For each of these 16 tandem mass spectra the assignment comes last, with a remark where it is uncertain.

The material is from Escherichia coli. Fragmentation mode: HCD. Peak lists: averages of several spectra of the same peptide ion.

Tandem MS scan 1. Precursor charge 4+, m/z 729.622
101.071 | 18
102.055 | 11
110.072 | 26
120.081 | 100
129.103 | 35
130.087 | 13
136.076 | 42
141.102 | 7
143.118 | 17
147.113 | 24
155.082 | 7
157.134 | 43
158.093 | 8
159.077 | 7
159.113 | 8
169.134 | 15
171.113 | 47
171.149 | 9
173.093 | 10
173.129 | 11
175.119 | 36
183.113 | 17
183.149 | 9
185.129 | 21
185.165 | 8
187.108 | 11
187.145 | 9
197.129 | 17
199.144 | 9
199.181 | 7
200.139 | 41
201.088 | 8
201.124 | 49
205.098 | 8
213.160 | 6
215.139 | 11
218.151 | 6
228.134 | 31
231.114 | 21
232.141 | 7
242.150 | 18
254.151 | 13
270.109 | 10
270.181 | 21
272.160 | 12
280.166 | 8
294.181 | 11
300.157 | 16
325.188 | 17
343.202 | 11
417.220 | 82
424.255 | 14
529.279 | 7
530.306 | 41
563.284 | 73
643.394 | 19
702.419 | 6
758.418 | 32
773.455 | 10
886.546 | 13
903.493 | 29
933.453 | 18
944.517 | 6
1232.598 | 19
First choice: ALDDAEQLFAHHQPTPVTSVDLLGQGR
Conf.: 0.90
Peak labels:
101.071  immonium Q
102.055  immonium E
110.072  immonium H
120.081  immonium F
157.134  a2
158.093  y1-NH3
175.119  y1
185.129  b2
232.141  y2
272.160  a3
300.157  b3
417.220  y4
530.306  y5
643.394  y6
758.418  y7
944.517  y9

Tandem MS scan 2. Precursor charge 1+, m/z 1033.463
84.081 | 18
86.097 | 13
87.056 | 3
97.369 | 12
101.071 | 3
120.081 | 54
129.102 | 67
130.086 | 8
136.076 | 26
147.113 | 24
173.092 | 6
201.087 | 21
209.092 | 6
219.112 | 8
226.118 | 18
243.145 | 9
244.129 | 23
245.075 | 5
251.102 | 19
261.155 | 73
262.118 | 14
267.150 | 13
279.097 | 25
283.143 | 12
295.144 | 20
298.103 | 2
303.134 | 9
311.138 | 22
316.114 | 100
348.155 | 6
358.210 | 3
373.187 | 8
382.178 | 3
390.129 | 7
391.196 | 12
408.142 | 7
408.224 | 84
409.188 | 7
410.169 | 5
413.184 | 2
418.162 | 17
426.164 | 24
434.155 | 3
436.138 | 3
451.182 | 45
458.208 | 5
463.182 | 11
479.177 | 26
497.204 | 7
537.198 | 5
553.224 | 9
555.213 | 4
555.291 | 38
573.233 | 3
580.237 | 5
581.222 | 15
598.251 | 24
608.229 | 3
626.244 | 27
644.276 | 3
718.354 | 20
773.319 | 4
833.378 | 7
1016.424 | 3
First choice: AEDYFFNK
Conf.: 0.99
Peak labels:
84.081  immonium K-NH3
87.056  immonium N
120.081  immonium F
129.102  y1-H2O
136.076  immonium Y
147.113  y1
173.092  a2
201.087  b2
243.145  y2-H2O
245.075  internal ED
251.102  internal DY-CO
261.155  y2
262.118  internal FN
267.150  internal FF-CO
279.097  internal DY
283.143  internal YF-CO
295.144  internal FF
311.138  internal YF
316.114  b3
390.129  internal EDY-H2O
408.142  internal EDY
408.224  y3
409.188  internal FFN
426.164  internal DYF
451.182  a4
458.208  internal YFF
479.177  b4
555.213  internal EDYF
555.291  y4
573.233  internal DYFF
598.251  a5
608.229  b5-H2O
626.244  b5
718.354  y5
773.319  b6
833.378  y6

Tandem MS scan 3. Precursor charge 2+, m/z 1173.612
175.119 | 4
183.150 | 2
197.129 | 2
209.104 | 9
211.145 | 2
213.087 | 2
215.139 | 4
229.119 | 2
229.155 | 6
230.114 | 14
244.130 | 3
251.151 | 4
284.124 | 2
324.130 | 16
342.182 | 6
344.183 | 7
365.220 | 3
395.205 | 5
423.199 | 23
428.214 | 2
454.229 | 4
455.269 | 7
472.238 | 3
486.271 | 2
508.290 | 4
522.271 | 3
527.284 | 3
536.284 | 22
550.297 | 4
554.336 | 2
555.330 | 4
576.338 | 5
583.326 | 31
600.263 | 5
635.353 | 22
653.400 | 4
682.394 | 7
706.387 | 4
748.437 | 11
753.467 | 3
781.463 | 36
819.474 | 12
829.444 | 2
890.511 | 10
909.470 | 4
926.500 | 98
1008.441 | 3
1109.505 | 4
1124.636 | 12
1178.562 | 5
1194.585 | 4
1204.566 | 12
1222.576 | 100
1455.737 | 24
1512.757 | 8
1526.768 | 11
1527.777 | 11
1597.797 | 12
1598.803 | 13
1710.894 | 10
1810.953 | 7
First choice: AHDVIVIAAPMYN[Deamidated]FNISTQLK
Conf.: 0.45
Alternatives: AHDVIVIAAPMYNFN[Deamidated]ISTQLK (prob. 0.45)
Peak labels, assuming the first:
209.104  b2
324.130  b3
395.205  a4
423.199  b4
508.290  a5
536.284  b5
576.338  y5
635.353  b6
748.437  b7
819.474  b8
890.511  b9
1598.803  y14
1810.953  y16

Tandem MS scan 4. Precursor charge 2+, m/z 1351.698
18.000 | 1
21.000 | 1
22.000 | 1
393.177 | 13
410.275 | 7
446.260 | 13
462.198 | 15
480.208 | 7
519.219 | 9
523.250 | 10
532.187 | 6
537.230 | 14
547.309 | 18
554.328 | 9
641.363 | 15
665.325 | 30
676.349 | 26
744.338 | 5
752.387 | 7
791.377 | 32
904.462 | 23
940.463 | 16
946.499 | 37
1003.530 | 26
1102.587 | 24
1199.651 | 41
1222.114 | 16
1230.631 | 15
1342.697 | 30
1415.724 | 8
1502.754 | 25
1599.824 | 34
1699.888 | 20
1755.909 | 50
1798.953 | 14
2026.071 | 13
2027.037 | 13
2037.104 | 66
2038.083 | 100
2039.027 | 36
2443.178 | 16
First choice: AAYSSGKPAIGVGAGN[Deamidated]TPVVIDETADIK
Conf.: 0.99
Peak labels:
393.177  b4
410.275  internal KPAI
446.260  y4
462.198  b5-H2O
480.208  b5
519.219  b6-H2O
537.230  b6
547.309  y5
665.325  b7
676.349  y6
791.377  y7
904.462  y8
946.499  b10
1003.530  b11
1102.587  b12
1199.651  y11
1222.114  b26^2+
1342.697  prec-H2O^2+
1415.724  y13
1798.953  b20
2027.037  b22
2038.083  y21
2443.178  b26

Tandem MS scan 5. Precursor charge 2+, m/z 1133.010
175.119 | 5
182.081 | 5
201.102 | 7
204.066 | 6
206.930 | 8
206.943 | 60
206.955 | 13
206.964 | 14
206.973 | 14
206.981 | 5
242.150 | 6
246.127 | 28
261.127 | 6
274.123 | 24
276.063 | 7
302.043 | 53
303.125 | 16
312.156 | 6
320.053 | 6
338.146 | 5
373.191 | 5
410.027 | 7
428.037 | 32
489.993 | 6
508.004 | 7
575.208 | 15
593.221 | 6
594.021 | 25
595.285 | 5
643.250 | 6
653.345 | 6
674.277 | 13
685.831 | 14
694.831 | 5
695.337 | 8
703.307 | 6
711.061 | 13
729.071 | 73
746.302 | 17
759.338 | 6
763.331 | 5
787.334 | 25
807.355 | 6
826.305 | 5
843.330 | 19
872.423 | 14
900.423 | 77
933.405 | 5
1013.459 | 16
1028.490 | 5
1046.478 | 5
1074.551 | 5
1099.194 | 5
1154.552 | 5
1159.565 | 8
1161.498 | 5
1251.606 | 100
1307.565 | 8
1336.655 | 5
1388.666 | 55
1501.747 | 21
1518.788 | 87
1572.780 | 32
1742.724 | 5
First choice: AHEGSTGFIPAGMDGN[Deamidated]AEVIGAY
Conf.: 0.60
Peak labels:
182.081  y1
338.146  b3
759.338  a8
763.331  b16-H2O^2+
787.334  b8
872.423  a9
900.423  b9

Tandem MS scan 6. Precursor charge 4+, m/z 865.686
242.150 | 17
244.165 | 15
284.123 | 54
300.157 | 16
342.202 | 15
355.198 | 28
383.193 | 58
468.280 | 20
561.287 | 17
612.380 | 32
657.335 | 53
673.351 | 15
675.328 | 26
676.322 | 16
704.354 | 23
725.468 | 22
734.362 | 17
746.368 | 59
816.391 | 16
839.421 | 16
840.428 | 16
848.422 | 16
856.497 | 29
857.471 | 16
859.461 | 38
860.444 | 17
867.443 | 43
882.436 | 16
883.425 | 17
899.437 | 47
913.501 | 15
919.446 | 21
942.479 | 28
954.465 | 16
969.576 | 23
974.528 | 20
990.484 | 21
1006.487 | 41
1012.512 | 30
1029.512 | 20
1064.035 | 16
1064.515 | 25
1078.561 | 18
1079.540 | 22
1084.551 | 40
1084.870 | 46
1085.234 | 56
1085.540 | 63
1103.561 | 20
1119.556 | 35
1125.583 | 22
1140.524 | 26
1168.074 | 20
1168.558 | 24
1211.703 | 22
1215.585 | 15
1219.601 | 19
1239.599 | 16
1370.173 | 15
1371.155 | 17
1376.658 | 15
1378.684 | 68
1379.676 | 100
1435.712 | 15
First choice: AHPADVLPQEMDKLREMMLELINQPEHFK
Conf.: 0.90
Peak labels:
284.123  internal PAD
383.193  internal PADV
657.335  y5
704.354  b7
882.436  y7-NH3
883.425  y7-NH3 13C
899.437  y7
919.446  y22^3+
1012.512  y8
1078.561  y17^2+
1084.551  y27^3+
1084.870  y27^3+ 13C
1103.561  b19^2+
1125.583  y9
1168.074  b20^2+
1168.558  b20^2+ 13C
1215.585  b21-H2O^2+
1370.173  y22-NH3^2+
1378.684  y22^2+

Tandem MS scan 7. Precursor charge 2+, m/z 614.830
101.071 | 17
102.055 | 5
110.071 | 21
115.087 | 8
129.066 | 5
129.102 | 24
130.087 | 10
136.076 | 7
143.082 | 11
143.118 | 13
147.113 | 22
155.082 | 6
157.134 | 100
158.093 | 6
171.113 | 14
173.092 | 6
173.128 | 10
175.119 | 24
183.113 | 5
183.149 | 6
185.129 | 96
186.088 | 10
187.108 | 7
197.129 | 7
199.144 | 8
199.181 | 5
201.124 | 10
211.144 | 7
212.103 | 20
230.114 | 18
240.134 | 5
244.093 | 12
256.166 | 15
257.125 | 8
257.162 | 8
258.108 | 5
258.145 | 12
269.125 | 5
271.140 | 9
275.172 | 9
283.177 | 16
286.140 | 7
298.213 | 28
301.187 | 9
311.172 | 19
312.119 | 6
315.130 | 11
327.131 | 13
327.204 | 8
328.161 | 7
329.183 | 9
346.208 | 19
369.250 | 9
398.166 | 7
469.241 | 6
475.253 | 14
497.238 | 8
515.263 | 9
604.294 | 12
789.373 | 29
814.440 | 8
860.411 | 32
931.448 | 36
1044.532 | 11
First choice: AIIAAGQEEAQK
Conf.: 0.99
Peak labels:
101.071  immonium Q
102.055  immonium E
115.087  internal AA-CO
129.066  internal AG
129.102  y1-H2O
130.087  y1-NH3
143.082  internal AA
147.113  y1
157.134  a2
158.093  internal GQ-CO
185.129  b2
186.088  internal GQ
230.114  internal QE-CO
256.166  internal IAA
257.125  internal AGQ
257.162  y2-H2O
258.108  internal QE
258.145  y2-NH3
275.172  y2
298.213  b3
315.130  internal GQE
328.161  internal AAGQ
329.183  y3-NH3
346.208  y3
369.250  b4
475.253  y4
604.294  y5
789.373  y7
860.411  y8
931.448  y9
1044.532  y10

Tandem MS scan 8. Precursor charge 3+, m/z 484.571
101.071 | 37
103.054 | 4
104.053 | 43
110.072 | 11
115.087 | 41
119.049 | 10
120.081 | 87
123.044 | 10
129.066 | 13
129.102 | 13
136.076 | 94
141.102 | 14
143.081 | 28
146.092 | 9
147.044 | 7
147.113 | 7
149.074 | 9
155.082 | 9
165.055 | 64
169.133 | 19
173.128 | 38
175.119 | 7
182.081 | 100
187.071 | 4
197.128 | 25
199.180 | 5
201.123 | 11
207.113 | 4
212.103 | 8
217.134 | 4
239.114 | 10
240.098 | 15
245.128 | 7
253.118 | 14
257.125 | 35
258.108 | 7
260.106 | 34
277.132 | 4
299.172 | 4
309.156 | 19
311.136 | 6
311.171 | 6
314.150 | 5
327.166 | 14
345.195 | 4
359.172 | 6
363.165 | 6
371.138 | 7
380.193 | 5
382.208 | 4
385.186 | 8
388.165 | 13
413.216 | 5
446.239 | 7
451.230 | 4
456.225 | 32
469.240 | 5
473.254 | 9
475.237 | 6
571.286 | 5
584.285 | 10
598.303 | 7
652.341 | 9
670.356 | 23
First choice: AAPAASFPVMQQAY
Conf.: 0.90
Peak labels:
101.071  immonium Q
104.053  immonium M
115.087  a2
120.081  immonium F
136.076  immonium Y
143.081  b2
182.081  y1
253.118  y2
311.171  b4
327.166  internal PAAS
359.172  internal VMQ
363.165  y3-H2O
382.208  b5
388.165  internal MQQ
451.230  b6-H2O
456.225  internal PVMQ
469.240  b6
475.237  internal FPVM
571.286  internal PAASFP
584.285  internal PVMQQ
598.303  b7-H2O

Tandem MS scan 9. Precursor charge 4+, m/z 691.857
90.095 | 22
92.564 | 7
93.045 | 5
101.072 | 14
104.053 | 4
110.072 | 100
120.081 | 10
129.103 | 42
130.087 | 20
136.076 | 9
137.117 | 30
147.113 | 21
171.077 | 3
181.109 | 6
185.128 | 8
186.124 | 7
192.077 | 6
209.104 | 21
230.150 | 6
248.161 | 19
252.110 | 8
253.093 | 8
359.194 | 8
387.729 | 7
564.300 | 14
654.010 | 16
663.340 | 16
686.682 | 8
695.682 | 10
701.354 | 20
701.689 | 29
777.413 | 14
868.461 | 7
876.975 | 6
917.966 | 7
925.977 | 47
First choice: AHGRPVRQPGKTFATMDHNVSTQTK
Conf.: 0.90
Peak labels:
101.072  immonium Q
104.053  immonium M
110.072  immonium H
120.081  immonium F
129.103  y1-H2O
130.087  y1-NH3
147.113  y1
181.109  a2
186.124  internal GK
209.104  b2
230.150  y2-H2O
248.161  y2
252.110  internal HN
253.093  internal DH
359.194  y3-NH3
387.729  b7^2+
564.300  y5
663.340  b18^3+
701.354  b19^3+
701.689  b19^3+ 13C
777.413  y7
868.461  b16^2+
925.977  b17^2+

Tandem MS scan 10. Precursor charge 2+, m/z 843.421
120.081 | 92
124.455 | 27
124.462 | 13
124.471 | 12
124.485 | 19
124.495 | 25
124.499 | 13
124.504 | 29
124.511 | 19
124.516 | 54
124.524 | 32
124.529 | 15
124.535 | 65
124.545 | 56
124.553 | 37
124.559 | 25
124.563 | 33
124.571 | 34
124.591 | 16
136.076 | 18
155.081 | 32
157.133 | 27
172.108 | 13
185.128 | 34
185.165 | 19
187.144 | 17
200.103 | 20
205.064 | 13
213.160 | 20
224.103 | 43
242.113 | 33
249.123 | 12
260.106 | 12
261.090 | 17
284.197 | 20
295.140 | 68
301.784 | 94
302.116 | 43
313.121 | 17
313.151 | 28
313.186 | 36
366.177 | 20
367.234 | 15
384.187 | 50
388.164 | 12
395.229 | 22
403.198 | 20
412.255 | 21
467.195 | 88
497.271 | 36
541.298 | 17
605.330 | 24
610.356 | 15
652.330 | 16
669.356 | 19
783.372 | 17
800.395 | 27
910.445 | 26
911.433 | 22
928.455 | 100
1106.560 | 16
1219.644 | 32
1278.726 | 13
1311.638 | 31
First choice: AIFPNPDHTLLPGM[Oxidation]F
Conf.: 0.90
Peak labels:
120.081  immonium F
157.133  a2
185.128  b2
249.123  y2-CH4SO
313.121  y2
403.198  y4-CH4SO
467.195  y4
1106.560  b10
1219.644  b11

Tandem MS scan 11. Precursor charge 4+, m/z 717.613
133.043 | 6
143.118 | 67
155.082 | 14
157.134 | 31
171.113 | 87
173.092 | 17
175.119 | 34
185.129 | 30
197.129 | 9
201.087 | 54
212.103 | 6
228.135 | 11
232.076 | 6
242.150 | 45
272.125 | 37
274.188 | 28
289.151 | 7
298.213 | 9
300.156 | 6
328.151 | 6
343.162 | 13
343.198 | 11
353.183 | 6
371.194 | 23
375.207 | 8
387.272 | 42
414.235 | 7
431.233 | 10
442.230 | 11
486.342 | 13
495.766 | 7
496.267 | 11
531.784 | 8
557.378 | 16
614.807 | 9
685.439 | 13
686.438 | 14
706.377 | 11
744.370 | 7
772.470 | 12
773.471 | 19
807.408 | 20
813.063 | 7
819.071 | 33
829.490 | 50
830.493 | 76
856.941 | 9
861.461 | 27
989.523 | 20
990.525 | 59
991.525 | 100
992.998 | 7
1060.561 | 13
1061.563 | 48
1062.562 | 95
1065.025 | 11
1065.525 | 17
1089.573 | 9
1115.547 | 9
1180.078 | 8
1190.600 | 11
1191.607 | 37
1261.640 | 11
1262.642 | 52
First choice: AIIN[Deamidated]PGATGSGNTVSDGHKEVPQEGFRK
Conf.: 0.70
Alternatives: AIINPGATGSGN[Deamidated]TVSDGHKEVPQEGFRK (prob. 0.20)
Peak labels, assuming the first:
157.134  a2
185.129  b2
298.213  b3
431.233  y7^2+
706.377  y12^2+
807.408  y14^2+
819.071  y24^3+
856.941  y15^2+
861.461  y7
992.998  y18^2+
1065.025  y20^2+
1065.525  y20^2+ 13C
1089.573  y9
1115.547  y21^2+

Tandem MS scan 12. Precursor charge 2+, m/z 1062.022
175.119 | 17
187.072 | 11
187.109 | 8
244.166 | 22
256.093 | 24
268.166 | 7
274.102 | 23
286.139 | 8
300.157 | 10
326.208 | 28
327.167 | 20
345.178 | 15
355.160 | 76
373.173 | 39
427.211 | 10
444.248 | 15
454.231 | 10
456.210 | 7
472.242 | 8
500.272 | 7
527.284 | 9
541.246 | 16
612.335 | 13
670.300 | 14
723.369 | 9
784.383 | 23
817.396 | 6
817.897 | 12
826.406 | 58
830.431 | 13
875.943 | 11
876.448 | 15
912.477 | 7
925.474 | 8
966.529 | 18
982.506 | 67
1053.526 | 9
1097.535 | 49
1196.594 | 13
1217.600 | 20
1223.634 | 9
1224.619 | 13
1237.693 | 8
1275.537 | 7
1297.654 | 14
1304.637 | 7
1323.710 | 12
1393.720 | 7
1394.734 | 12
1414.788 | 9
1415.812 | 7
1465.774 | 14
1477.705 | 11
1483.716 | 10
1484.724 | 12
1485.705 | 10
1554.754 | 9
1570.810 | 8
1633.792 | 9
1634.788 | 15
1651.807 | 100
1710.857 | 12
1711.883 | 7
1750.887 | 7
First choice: ADSVVPAGETVN[Deamidated]GGTLINHDR
Conf.: 0.99
Peak labels:
175.119  y1
187.072  b2
187.109  internal SV
256.093  b3-H2O
268.166  internal VPA
274.102  b3
345.178  a4
355.160  b4-H2O
373.173  b4
427.211  y3
444.248  a5
454.231  b5-H2O
456.210  internal PAGET
472.242  b5
541.246  y4
817.396  y16-H2O^2+
817.897  y16-NH3^2+
826.406  b9
875.943  y17^2+
876.448  y17^2+ 13C
925.474  y8
982.506  y9
1053.526  prec-NH3^2+
1097.535  y10
1196.594  y11
1297.654  y12
1483.716  y14
1484.724  y14 13C
1485.705  y14 13C2
1554.754  y15
1633.792  y16-H2O
1634.788  y16-NH3
1651.807  y16
1750.887  y17

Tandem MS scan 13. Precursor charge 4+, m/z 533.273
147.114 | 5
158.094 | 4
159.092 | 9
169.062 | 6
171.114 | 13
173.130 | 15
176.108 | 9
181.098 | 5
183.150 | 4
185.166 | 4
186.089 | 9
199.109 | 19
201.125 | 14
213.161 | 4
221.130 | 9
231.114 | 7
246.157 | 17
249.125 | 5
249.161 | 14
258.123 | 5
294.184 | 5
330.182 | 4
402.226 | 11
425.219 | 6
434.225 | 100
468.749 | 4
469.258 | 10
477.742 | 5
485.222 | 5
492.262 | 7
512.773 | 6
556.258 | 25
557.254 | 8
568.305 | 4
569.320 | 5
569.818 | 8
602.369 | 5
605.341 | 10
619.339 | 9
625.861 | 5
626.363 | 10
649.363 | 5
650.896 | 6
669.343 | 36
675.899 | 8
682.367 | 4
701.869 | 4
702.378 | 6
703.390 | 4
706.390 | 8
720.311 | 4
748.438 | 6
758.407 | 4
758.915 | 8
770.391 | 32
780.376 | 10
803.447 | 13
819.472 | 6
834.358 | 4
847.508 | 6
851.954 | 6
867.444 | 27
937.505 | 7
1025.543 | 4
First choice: ANATAWLKDN[Deamidated]PETAKEIEK
Conf.: 0.90
Peak labels:
147.114  y1
158.094  a2
159.092  immonium W
169.062  b2-NH3
186.089  b2
477.742  b9-NH3^2+
701.869  y12^2+
702.378  y12^2+ 13C
758.407  y13^2+
758.915  y13^2+ 13C
937.505  y16^2+

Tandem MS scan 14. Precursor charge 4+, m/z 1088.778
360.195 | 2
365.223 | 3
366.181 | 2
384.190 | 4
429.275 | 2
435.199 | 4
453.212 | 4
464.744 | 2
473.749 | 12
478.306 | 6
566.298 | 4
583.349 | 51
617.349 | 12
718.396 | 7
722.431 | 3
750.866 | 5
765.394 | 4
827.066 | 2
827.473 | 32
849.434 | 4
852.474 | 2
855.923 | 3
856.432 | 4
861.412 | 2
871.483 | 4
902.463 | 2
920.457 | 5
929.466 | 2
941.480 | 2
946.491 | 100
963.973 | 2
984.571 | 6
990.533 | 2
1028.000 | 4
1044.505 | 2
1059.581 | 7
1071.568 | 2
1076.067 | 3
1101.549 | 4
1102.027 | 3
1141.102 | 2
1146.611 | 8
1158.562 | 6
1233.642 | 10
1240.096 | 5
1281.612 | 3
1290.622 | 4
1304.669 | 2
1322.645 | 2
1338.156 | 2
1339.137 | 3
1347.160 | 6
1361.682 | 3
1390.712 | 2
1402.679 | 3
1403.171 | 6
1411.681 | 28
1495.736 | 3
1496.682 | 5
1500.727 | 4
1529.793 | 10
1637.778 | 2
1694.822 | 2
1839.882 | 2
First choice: AKGDALEMLDREGNPIESQFN[Deamidated]YTLEPAQSSLPMTPMTLR
Conf.: 0.65
Alternatives: AKGDALEMLDREGNPIESQFNYTLEPAQ[Deamidated]SSLPMTPMTLR (prob. 0.20)
Peak labels, assuming the first:
384.190  internal PAQS
464.744  y8-H2O^2+
473.749  y8^2+
617.349  y5
718.396  y6
750.866  b14^2+
765.394  y14^2+
849.434  y7
855.923  b16^2+
856.432  b16^2+ 13C
920.457  b17^2+
929.466  b9
946.491  y8
963.973  b18^2+
1028.000  b19^2+
1044.505  b10
1059.581  y9
1101.549  b20^2+
1146.611  y10
1233.642  y11
1339.137  b24-NH3^2+
1361.682  y12
1403.171  b25-H2O^2+
1500.727  b14
1529.793  y14
1694.822  b31-H2O^2+
1839.882  b17

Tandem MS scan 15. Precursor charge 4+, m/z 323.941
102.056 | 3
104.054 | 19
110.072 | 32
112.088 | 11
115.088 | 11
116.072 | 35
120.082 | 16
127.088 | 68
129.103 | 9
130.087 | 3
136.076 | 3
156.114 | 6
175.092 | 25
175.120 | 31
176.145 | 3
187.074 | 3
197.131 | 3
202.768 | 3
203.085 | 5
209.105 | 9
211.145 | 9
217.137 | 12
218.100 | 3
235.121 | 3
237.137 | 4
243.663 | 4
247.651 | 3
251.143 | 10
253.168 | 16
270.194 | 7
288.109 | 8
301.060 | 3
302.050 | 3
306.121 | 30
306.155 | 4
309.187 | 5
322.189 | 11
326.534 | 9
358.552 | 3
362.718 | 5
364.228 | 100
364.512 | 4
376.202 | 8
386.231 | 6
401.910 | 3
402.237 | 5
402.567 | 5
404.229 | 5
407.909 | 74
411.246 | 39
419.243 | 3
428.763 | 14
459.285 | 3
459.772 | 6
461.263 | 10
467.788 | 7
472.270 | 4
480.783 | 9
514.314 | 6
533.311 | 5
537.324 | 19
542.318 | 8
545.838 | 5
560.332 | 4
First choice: AMLRPFVFRR
Conf.: 0.99
Peak labels:
104.054  immonium M
112.088  immonium R-NH3
120.082  immonium F
175.092  a2
175.120  y1
203.085  b2
270.194  internal LR
326.534  y7^3+
362.718  y5^2+
364.228  y8^3+
407.909  y9^3+
411.246  y6^2+
461.263  y3-NH3
472.270  b4
480.783  y7-NH3^2+
514.314  internal LRPF
537.324  y8-NH3^2+
545.838  y8^2+
560.332  y4-NH3

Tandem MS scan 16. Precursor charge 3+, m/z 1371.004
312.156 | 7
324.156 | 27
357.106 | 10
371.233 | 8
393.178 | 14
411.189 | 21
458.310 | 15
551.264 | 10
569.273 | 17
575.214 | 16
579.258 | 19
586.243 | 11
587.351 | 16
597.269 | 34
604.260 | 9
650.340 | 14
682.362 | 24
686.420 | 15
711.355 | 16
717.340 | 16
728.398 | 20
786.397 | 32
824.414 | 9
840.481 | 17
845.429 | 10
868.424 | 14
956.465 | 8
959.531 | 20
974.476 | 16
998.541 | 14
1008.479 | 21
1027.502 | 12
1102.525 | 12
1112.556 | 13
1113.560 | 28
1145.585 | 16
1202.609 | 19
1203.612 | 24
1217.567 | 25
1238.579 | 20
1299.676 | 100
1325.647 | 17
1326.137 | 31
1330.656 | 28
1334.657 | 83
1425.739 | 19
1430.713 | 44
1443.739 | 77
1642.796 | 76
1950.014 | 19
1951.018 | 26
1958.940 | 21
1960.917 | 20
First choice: AGWMSALKEQDIIPPESWIGTGTPDMPGGEAAMVELLGR
Conf.: 0.90
Peak labels:
324.156  internal PPE
371.233  internal LKE
411.189  internal PPES
458.310  y4
586.243  b6-H2O
587.351  y5
597.269  internal PPESW
604.260  b6
650.340  y13^2+
686.420  y6
717.340  b7
845.429  b8
956.465  b9-H2O
959.531  y9
974.476  b9
1027.502  y21-H2O^2+
1102.525  b10
1145.585  y11
1202.609  y12
1203.612  y12 13C
1217.567  b11
1299.676  y13
1325.647  y26-H2O^2+
1326.137  y26-NH3^2+
1330.656  b12
1334.657  y26^2+
1425.739  b13-H2O
1430.713  y14
1443.739  b13
1642.796  y16
1958.940  y20